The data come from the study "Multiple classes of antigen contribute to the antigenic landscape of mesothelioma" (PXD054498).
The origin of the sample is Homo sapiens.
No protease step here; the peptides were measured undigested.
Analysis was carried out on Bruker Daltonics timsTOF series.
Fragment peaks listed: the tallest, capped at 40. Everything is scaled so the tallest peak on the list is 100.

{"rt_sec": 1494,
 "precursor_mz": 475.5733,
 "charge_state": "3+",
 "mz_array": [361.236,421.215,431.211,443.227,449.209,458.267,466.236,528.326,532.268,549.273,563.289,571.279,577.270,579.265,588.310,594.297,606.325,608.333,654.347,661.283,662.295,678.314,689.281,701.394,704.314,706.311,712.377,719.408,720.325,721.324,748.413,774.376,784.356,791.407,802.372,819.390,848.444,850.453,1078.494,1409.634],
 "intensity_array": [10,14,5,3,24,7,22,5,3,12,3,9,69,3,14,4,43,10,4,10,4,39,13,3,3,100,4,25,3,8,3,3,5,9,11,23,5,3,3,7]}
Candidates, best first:
* REYQELMNTKL (99%)
Modified residues: none
Monoisotopic mass: 1423.7129 Da
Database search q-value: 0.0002
Protein match: Keratin, type II cytoskeletal 5 (KRT5, P13647)
Residues: 451-461
Species: Homo sapiens
Neutral mass: 1423.698 Da
Order not fixed by the main ion series: R1-Y3, M7-N8, T9-L11
Annotation: y3 (361.236); y5 (606.325); y6 (719.408); y7 (848.444); b3 (449.209); b4 (577.270); b5 (706.311); b6 (819.390); y4-NH3 (458.267); y5-H2O (588.310); y6-H2O (701.394); b5-NH3 (689.281); b6-NH3 (802.372); a3 (421.215); a4 (549.273); a5 (678.314); a6 (791.407)